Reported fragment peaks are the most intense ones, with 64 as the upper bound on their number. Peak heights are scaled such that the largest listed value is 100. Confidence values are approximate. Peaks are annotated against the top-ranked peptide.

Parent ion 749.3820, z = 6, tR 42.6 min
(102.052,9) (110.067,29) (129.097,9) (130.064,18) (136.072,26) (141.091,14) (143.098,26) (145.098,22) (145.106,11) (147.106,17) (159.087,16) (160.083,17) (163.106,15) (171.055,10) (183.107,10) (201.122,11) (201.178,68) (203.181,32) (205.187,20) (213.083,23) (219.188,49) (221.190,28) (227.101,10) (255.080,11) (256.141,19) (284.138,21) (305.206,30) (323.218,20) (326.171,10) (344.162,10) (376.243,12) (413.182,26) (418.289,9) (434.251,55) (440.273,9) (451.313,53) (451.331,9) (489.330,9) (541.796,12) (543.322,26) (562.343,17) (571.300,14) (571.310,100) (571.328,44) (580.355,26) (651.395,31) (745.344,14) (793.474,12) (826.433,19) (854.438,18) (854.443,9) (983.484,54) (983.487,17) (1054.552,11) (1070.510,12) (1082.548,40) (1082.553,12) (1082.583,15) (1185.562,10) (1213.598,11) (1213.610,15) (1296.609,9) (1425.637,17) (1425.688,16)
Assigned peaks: 451.31 [y1 +K(itraq8)]; 580.36 [y2 +E]; 651.40 [y3 +A]; 793.47 [y5 +AA]; 434.25 [b1 +(itraq8)-E]; 571.31 [b2 +H]; 854.44 [b4 +PW]; 983.49 [b5 +E]; 1082.55 [b6 +V]; 1213.60 [b7 +M]; 1425.69 [b9 +PD]; 562.34 [y2-H2O]; 543.32 [a2]; 1054.55 [a6]; 326.17 [PDL internal]; 413.18 [PWE internal]
Top hit: (itraq8)-EHPWEVMPDLYFYRDPEEIEK(itraq8)EEQAAAEK(itraq8) (confidence 0.90)
Modifications: an iTRAQ 8-plex tag on the N-terminus, an iTRAQ 8-plex tag on K21 and an iTRAQ 8-plex tag on K29
Theoretical neutral mass: 4490.2508 Da
Precursor mass error: -0.6 ppm
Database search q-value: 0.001
Protein match: Small ribosomal subunit protein uS2 (Rpsa, P14206)
Order not shown by the fragments: P3-W4, P8-D9, L10-Q24

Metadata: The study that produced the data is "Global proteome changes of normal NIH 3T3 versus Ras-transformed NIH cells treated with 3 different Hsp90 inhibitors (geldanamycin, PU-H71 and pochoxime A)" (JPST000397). Species: Mus musculus. Sample conditions: material: cultured fibroblast cells; time: 24 h treatment; medium: DMEM with 10% fetal bovine serum; mixed in run: normal NIH-3T3 and Ras-transformed NIH-3T3 cells treated with vehicle (DMSO), geldanamycin, PU-H71 or pochoxime A. Digestion was done with trypsin. Instrument of acquisition: TripleTOF 5600.